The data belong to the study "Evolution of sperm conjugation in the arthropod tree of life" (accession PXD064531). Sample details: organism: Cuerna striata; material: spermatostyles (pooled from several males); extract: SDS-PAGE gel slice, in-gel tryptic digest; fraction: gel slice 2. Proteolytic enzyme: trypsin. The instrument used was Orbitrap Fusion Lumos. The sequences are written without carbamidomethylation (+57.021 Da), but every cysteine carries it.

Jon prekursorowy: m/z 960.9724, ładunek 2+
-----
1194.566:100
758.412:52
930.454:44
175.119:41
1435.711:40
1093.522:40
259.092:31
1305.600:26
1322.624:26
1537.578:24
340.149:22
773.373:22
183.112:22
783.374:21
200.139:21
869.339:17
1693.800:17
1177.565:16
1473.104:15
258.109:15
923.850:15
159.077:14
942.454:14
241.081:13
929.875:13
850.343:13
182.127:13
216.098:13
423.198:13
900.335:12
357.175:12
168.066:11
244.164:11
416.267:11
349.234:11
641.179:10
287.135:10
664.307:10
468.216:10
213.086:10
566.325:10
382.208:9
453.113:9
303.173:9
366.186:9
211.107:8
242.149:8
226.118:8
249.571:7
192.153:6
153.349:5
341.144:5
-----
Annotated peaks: 175.119: y1 +R; 303.173: y2 +Q; 416.267: y3 +L; 758.412: y6 +VNE; 930.454: y8 +GD; 1093.522: y9 +Y; 1194.566: y10 +T; 1322.624: y11 +Q; 1435.711: y12 +L; 1693.800: y14 +EE; 357.175: b3 +QVE; 1305.600: y11-NH3; 211.107: b2-NH3; 340.149: b3-NH3; 468.216: b4-H2O; 200.139: a2; 241.081: internal EE-H2O; 242.149: internal LQ; 259.092: internal EE
Assignment: QVEELQTYGDVNELQR 99%
PTMs: none; Chemical formula: C81H129N23O31; Monoisotopic mass: 1919.9225 Da; Precursor mass error: +4.0 ppm; Protein: Dynein heavy chain linker domain-containing protein (g.36593, A0A1B6EJZ7); Residues whose order the peaks leave open: Q1-V2, G9-D10, V11-E13